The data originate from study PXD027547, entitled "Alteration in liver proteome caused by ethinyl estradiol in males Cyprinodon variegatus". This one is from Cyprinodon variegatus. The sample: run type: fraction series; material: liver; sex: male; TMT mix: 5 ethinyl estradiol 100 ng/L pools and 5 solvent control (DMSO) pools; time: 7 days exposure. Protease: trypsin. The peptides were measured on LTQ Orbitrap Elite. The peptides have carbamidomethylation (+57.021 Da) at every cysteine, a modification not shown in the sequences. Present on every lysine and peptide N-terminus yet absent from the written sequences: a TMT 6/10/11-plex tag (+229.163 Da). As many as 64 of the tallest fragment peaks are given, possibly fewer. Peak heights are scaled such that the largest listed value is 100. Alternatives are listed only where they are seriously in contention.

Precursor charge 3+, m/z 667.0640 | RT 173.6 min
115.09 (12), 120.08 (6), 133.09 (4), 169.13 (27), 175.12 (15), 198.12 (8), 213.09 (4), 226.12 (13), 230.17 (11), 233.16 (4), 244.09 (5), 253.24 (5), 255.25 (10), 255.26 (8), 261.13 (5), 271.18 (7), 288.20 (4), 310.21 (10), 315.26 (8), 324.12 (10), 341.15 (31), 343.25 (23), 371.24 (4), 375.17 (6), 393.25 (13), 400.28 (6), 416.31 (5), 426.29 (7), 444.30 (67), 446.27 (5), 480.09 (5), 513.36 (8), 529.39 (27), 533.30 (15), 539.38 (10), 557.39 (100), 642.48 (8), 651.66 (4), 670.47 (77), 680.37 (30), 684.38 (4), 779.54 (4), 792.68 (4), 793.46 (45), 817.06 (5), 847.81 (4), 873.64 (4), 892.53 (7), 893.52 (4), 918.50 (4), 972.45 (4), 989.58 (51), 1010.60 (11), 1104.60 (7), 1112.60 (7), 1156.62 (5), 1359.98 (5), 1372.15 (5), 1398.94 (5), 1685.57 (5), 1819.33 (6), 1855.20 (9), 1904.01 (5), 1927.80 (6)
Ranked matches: {"LTIIPQDPVLFSGTLR": "firm"}
Elemental formula: C90[13C]4H156N21[15N]O25 | Theoretical neutral mass: 1998.1717 Da | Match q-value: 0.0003 | Neutral mass: 1998.170 Da | Order not fixed by the main ion series: P5-Q6, G13-T14
Annotation: imm F 120.08, y1 175.12, internal-PQ-CO 198.12, internal-DP 213.09, internal-PQ 226.12, whole tag 230.17, internal-QD 244.09, y2-NH3 271.18, y2 288.20, internal-PVL 310.21, a1 315.26, internal-PQD 341.15, b1 343.25, y3-H2O 371.24, a2 416.31, b2-H2O 426.29, b2 444.30, y4 446.27, a3 529.39, y5 533.30, b3-H2O 539.38, b3 557.39, a4 642.48, b4 670.47, y6 680.37, y7 793.46, y8 892.53, y9 989.58, b7 1010.60, y10 1104.60